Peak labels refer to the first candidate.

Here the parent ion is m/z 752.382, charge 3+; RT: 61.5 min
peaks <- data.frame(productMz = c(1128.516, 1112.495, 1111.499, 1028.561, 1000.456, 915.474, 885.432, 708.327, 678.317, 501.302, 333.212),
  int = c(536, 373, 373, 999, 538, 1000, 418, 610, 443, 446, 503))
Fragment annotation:
m/z 333.212: y3
m/z 885.432: y7
m/z 1000.456: y8
m/z 1128.516: y9
m/z 501.302: b5
m/z 915.474: b9
m/z 1028.561: b10
m/z 1111.499: y9-NH3
m/z 1112.495: y9-NH3 M+1
ID: KSSVVLEDGLVQDEFFESVK
ID confidence: 90%
Modifications: none
Formula: C101H159N23O35
Calculated mass: 2254.1369 Da
Explained intensity: 83%
Backbone bonds with an ion: 7 of 19
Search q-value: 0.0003
Protein: Leucyl-cystinyl aminopeptidase (LNPEP, A0A3Q1MG97)
Measured neutral mass: 2254.124 Da

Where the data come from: Organism of origin: Bos taurus. The study asks how infection with the parasite Theileria annulata changes the protein cargo of extracellular vesicles released by host cells. EV were isolated from a bovine lymphosarcoma cell line (BL20) and the same line infected in vitro with T. annulata (TBL20), with six biological replicates each, and compared by label-free proteomics. Recorded for this sample: strain: TBL20 (BL20 infected with Theileria annulata Hissar); material: extracellular vesicles from culture supernatant; treatment: Theileria annulata infection; time: 12 hours conditioning; medium: RPMI with 20% EV-depleted fetal calf serum; extract: ultracentrifugation EV pellet, tryptic digest. Cleaved with trypsin. The instrument used was Q Exactive.